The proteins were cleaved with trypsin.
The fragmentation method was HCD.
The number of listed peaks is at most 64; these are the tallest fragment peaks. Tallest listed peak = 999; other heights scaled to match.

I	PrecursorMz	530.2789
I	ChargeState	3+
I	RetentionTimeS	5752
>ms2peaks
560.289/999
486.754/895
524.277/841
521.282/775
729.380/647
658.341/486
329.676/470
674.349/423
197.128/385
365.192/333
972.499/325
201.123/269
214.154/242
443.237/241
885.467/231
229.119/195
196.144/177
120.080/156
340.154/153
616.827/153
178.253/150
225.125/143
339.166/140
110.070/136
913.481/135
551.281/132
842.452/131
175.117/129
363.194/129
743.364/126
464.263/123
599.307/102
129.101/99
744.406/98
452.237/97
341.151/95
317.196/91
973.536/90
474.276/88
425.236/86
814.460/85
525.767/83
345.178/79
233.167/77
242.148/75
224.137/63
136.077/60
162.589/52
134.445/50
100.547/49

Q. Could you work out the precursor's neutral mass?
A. It comes to 1587.815 Da, via (m/z − 1.00728) × 3.

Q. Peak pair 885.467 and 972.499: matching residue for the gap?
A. Observed 87.032, residue mass 87.032, matched to serine (S).

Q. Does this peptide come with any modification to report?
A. No reportable modification.

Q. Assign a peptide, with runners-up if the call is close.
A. QLDLFSGVAHGFAAR
Probability correct: 0.99

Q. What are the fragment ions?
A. y11²⁺ (560.289) | y10²⁺ (486.754) | parent-H2O³⁺ (524.277) | y5 (521.282) | y7 (729.380) | y6 (658.341) | y6²⁺ (329.676) | y13²⁺ (674.349) | y7²⁺ (365.192) | y10 (972.499) | int LD-CO (201.123) | a2 (214.154) | y9²⁺ (443.237) | y9 (885.467) | int LD (229.119) | F immonium (120.080) | b3-NH3 (340.154) | y12²⁺ (616.827) | b2-NH3 (225.125) | b3-H2O (339.166) | H immonium (110.070) | b9-H2O (913.481) | y11-H2O²⁺ (551.281) | b8-H2O (842.452) | y1 (175.117) | b7-H2O (743.364) | y4 (464.263) | b5-H2O (599.307) | y3 (317.196) | b10-H2O²⁺ (525.767) | b2 (242.148) | b2-H2O (224.137)

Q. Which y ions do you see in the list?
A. y1, y3, y4, y5, y6, y7, y9, y10, y11, y12 and y13.

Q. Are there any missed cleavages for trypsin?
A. No, none.